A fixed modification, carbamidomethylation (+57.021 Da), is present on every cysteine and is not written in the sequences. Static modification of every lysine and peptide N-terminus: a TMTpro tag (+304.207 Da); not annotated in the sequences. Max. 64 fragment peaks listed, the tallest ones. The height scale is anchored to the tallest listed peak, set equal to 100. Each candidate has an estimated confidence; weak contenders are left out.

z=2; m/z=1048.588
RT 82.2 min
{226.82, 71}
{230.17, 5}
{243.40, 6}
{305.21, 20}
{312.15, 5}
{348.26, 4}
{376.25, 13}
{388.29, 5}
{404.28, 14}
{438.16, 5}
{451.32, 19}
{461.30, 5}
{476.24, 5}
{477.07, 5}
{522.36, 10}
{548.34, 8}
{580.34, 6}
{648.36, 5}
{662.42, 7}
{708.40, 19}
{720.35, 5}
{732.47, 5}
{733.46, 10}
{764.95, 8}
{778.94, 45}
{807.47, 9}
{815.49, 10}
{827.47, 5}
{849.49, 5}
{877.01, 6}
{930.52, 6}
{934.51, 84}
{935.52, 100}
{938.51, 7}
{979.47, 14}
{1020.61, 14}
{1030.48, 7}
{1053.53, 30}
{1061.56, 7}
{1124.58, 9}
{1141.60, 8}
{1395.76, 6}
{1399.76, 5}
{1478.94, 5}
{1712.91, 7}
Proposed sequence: AGFQVMDAKPVDPL
Confidence: 99%
Competing matches: none found
Mods: only the fixed ones | Explained intensity: 40% | Taxon: Bdellovibrio bacteriovorus | Precursor neutral mass: 2095.161 Da
Labelled peaks: 376.25 b1, 580.34 b3, 708.40 b4, 807.47 b5, 938.51 b6, 1053.53 b7, 1124.58 b8, 778.94 b9 2+, 827.47 b10 2+, 877.01 b11 2+, 934.51 b12 2+, 348.26 a1, 312.15 internal PVD, 305.21 intact tag

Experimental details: Taxonomy: Bdellovibrio bacteriovorus HD100. Sample details: strain: HD100 and K-12 MG1655; material: cell pellet; genotype: wild type; medium: Ca/HEPES buffer. The protein sample was treated with trypsin for digestion. For these measurements the instrument was Orbitrap Fusion Lumos.